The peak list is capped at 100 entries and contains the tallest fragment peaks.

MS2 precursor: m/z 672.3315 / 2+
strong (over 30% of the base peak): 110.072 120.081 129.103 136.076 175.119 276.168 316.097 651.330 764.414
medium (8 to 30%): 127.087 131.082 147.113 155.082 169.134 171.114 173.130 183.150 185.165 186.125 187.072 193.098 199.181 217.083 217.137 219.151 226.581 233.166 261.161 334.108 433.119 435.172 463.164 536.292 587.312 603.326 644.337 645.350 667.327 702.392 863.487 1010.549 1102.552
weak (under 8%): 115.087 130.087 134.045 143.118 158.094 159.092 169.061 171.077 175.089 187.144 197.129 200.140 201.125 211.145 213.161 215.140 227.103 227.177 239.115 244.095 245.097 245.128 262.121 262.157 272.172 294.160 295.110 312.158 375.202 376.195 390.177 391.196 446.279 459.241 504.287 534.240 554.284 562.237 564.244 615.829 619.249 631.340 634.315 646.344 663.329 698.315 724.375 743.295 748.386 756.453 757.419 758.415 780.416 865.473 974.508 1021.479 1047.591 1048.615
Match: Q(+0.98)GM(+15.99)FVIPFMTR, probability 99%
Modifications: deamidation on Q1 and oxidation on M3
Elemental formula: C61H94N14O16S2
Calculated mass: 1342.6414 Da
Mass error: +5.3 ppm
Share of listed intensity explained: 35%
Cleavages seen: 7 of 10
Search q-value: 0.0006
Protein: Photosystem II CP47 reaction center protein (psbB, P56777)
Measured neutral mass: 1342.648 Da
Interpreted peaks: F immonium = 120.081, y1-NH3 = 158.094, b2-H2O = 169.061, y1 = 175.119, b2 = 187.072, y2 = 276.168, b3-H2O = 316.097, b3 = 334.108, b4-H2O = 463.164, b5-H2O = 562.237, y5 = 651.330, parent-H2O++ = 663.329, y6 = 764.414, y7 = 863.487, y8 = 1010.549

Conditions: This one is from Arabidopsis thaliana. Sample conditions: strain: Col-0; genotype: wild type; treatment: 15N metabolic labelling. Protease used: trypsin. MS instrument: Orbitrap Exploris 240 | fragmentation: HCD.